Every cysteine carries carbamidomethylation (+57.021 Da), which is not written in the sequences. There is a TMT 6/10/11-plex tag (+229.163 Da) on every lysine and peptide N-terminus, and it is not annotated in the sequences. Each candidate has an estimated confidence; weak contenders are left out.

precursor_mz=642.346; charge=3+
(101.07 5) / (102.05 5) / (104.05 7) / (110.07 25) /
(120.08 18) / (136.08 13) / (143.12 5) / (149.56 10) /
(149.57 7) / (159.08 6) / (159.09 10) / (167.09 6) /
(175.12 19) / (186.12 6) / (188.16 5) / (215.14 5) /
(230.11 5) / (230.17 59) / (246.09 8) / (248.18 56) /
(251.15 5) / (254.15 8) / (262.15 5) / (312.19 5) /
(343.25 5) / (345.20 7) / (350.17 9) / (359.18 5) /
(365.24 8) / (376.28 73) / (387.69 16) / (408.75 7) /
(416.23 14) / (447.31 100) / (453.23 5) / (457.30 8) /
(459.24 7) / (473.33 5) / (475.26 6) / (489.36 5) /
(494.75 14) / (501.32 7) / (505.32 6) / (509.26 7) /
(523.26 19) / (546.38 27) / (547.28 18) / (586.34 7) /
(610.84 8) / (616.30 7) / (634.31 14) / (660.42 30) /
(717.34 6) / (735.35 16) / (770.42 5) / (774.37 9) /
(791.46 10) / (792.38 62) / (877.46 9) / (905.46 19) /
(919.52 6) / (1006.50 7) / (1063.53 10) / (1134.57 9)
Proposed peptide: DAMSTGLTGAMNVAK (confident, 99%)
Intensity explained: 59% | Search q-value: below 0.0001 | Order not shown by the fragments: none
Assigned peaks:
ion	m/z
immonium M	104.05
int(TG)	159.08
int(LT)	215.14
int(TGA)	230.11
whole tag	230.17
int(MN)	246.09
b1	345.20
y1	376.28
b2	416.23
y2	447.31
y3	546.38
b3	547.28
b4-H2O	616.30
b4	634.31
y4	660.42
b5-H2O	717.34
b5	735.35
b6-H2O	774.37
y5	791.46
b6	792.38
a7	877.46
b7	905.46
y7	919.52
b8	1006.50
b9	1063.53
b10	1134.57

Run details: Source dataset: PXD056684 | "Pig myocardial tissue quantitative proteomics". Taxonomy: Sus scrofa domesticus. Recorded for this sample: strain: Large White; material: myocardial tissue. The peptides come from proteins digested with trypsin. Run on Orbitrap Fusion, fragmented with HCD.